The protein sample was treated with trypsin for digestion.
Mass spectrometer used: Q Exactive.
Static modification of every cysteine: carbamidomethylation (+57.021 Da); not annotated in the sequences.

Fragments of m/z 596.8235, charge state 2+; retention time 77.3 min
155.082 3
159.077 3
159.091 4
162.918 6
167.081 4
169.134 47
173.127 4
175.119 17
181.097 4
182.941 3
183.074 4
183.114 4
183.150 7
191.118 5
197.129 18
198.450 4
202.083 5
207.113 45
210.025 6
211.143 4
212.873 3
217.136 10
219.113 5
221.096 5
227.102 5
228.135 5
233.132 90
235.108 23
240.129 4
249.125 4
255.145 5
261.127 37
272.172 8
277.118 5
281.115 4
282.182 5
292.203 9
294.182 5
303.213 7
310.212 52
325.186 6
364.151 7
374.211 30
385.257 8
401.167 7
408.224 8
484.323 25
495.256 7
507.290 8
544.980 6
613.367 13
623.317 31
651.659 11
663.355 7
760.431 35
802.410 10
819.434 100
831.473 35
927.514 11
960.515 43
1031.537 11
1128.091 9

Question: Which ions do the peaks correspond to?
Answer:
m/z 197.129: b2-CH4SO
m/z 228.135: internal VGA
m/z 233.132: a2
m/z 261.127: b2
m/z 294.182: y2
m/z 310.212: b3-CH4SO
m/z 325.186: internal PVGA
m/z 374.211: b3
m/z 408.224: y3
m/z 495.256: y4
m/z 623.317: y6
m/z 802.410: y8-NH3
m/z 819.434: y8

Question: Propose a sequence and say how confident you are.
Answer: M[+15.9949]ILPVGASNFK
How sure: 0.99
Alternative assignments: n/a

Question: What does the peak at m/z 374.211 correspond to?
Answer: m/z 374.211 is identified as b3, representing the first 3 residues (MIL), charge 1+.

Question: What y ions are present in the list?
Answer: y2, y3, y4, y6 and y8.

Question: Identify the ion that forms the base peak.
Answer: At m/z 819.434 the ion is y8, which denotes the last 8 residues (PVGASNFK), charge 1+.